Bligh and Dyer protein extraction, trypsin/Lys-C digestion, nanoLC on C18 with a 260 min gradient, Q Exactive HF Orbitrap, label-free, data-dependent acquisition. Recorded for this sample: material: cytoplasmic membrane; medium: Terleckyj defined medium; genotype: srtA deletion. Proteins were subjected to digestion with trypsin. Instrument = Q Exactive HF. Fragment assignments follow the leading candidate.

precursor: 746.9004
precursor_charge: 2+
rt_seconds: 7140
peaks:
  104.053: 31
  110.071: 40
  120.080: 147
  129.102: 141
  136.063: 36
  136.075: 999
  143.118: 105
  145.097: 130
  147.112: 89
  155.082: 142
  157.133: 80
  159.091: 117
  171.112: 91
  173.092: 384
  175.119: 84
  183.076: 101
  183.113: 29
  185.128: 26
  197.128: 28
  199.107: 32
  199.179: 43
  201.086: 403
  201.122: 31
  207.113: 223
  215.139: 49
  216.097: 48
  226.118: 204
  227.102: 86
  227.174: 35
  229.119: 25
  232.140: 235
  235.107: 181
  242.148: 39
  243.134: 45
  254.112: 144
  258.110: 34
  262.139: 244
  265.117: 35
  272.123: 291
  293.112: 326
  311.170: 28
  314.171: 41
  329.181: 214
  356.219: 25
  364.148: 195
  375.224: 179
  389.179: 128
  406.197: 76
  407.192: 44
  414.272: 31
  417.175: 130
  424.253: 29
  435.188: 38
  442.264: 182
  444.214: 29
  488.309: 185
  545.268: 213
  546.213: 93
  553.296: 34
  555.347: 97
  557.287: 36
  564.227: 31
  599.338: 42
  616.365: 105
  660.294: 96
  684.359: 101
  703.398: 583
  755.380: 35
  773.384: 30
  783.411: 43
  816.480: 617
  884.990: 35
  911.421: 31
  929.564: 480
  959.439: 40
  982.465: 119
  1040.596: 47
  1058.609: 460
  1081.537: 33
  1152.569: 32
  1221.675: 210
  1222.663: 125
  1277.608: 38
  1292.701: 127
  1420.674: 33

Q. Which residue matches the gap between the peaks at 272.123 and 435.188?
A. With a residue mass of 163.063, tyrosine (Y) matches the gap of 163.065.

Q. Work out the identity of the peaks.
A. y1+ 147.112, y2+ 262.139, y3+ 375.224, y4+ 488.309, y5+ 616.365, y6+ 703.398, y7+ 816.480, y8+ 929.564, y9+ 1058.609, y10+ 1221.675, y11+ 1292.701, b2+ 201.086, b3+ 272.123, b4+ 435.188, b5+ 564.227, y1-H2O+ 129.102, y5-NH3+ 599.338, y9-H2O+ 1040.596, b2-H2O+ 183.076, b3-H2O+ 254.112, b4-H2O+ 417.175, b5-H2O+ 546.213, a2+ 173.092, a4+ 407.192, int LS-H2O 183.113, int IL-CO 199.179, int LS 201.122, int AY-CO 207.113, int EI-CO 215.139, int SQ 216.097, int IL 227.174, int LD 229.119, int AY 235.107, int QL 242.148, int EI 243.134, int YE-CO 265.117, int YE 293.112, int LSQ-H2O 311.170, int LSQ 329.181, int EIL 356.219, int AYE 364.148, int YEI 406.197, int ILSQ 442.264, Y immonium 136.075

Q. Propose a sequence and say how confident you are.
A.
1. EAAYEILSQLLDK [99%]